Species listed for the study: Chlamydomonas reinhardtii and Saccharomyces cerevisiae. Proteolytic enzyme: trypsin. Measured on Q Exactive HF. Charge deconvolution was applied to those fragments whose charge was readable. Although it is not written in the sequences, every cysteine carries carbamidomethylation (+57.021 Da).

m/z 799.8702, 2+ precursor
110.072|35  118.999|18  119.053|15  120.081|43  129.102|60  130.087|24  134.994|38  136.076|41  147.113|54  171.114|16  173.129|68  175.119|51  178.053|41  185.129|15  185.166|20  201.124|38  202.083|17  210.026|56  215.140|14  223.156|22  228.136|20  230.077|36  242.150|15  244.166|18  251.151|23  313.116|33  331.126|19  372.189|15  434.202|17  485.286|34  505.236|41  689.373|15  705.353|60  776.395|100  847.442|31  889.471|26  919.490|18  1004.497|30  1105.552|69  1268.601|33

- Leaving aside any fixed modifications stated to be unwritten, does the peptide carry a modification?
  The answer is no.

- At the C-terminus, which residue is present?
  Aspartate, D.

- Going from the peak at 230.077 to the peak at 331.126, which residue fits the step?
  The spacing of 101.049 matches threonine (T), whose residue mass is 101.048.

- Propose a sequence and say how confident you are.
  NDTYTDLASIASGRD
Probability: 99%

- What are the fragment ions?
  136.076 imm(Y) | 202.083 a2+ | 230.077 b2+ | 313.116 b3-H2O+ | 331.126 b3+ | 434.202 y4+ | 505.236 y5+ | 705.353 y7+ | 776.395 y8+ | 889.471 y9+ | 1004.497 y10+ | 1105.552 y11+ | 1268.601 y12+